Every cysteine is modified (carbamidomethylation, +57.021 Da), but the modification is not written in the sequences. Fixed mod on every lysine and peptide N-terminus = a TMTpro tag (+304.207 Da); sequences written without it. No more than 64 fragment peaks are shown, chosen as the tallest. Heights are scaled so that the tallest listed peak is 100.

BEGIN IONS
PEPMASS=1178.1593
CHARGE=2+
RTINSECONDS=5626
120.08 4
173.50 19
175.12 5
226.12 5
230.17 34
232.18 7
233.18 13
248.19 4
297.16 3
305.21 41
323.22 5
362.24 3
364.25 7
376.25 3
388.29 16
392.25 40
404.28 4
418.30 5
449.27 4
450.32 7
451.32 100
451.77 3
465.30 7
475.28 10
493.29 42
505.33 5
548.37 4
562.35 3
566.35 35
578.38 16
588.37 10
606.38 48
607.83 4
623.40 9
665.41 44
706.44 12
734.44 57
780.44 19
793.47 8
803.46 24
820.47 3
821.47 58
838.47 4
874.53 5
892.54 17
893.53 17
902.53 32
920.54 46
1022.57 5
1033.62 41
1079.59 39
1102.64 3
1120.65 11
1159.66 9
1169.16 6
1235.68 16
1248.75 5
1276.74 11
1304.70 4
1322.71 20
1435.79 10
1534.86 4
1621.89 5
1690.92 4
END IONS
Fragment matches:
  305.21 tag ion
  364.25 a1
  392.25 b1
  451.32 y1
  465.30 a2
  475.28 b2-H2O
  493.29 b2
  566.35 y2
  578.38 a3
  588.37 b3-H2O
  606.38 b3
  665.41 y3
  706.44 a4
  734.44 b4
  780.44 y4
  793.47 a5
  803.46 b5-H2O
  821.47 b5
  892.54 a6
  893.53 y5
  902.53 b6-H2O
  920.54 b6
  1022.57 y6
  1033.62 b7
  1079.59 y7
  1102.64 b8-H2O
  1120.65 b8
  1159.66 b9-H2O
  1169.16 prec-H2O(2+)
  1235.68 y9
  1248.75 a10
  1276.74 b10
  1304.70 y10-H2O
  1322.71 y10
  1435.79 y11
  1534.86 y12
  1621.89 y13
  1690.92 b14
Sequence: STLQSVISGVGELDVDK
Estimated probability: 0.90
Modifications: only the fixed ones | Calculated mass: 2354.3190 Da | Share of listed intensity explained: 83% | Bond coverage: 15 of 16 | Protein match: Centrosomal protein of 41 kDa (Cep41, Q4KM37) | Location: 103-119 | Order not shown by the fragments: G9-V10

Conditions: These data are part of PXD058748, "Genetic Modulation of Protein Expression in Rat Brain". Sample source (organism): Rattus norvegicus. Sample details: material: whole brain. The proteins had been digested by trypsin. Instrument: Orbitrap Fusion; fragmentation: HCD.